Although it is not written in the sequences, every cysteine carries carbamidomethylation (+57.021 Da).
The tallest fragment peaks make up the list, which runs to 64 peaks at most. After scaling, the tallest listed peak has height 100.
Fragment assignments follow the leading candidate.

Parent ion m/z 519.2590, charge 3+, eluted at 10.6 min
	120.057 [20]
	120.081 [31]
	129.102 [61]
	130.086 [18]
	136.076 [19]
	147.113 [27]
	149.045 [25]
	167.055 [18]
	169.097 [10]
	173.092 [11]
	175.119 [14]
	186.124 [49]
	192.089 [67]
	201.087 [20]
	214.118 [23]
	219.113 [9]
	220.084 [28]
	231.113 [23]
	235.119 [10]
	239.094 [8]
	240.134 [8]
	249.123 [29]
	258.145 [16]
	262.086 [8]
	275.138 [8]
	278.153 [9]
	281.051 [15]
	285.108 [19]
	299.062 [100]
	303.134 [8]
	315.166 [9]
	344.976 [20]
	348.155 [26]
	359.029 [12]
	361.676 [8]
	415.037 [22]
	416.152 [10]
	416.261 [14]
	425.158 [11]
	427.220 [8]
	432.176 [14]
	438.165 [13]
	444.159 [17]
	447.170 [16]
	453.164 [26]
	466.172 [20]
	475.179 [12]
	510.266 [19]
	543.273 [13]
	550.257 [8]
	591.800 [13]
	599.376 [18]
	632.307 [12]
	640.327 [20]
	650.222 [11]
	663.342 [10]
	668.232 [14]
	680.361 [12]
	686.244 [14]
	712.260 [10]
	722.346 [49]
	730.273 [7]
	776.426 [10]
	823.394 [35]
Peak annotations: y_1 at 147.11, y_2 at 278.15, y_5 at 632.31, y_9++ at 543.27, y_10++ at 591.80, y_11++ at 640.33, y_11+++ at 427.22, y_1-H2O at 129.10, y_1-NH3 at 130.09, a_2 at 249.12, Imm-F at 120.08
Proposed peptides:
1. EFPPHSTKPQEMK: almost certain
Mods: none
Chemical formula: C69H106N18O21S
Monoisotopic mass: 1554.7501 Da
Precursor mass error: +3.3 ppm
Matched intensity: 19%
Cleavages seen: 6 of 12
From protein: NACHT, LRR and PYD domains-containing protein 13 (NLRP13, Q86W25)
Position in protein: 555-567
Taxon: Homo sapiens
Observed mass: 1554.755 Da
Order not fixed by the main ion series: E1-F2, H5-K8, P9-E11

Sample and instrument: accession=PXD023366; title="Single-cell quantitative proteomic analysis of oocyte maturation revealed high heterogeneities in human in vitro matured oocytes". Derived from Homo sapiens. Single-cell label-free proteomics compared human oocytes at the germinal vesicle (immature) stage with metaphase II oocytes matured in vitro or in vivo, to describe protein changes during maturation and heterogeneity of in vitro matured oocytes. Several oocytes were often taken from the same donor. The sample: material: oocyte (single cell); time: metaphase II; treatment: in vivo maturation. Digestion: trypsin. Acquired on Q Exactive HF with HCD.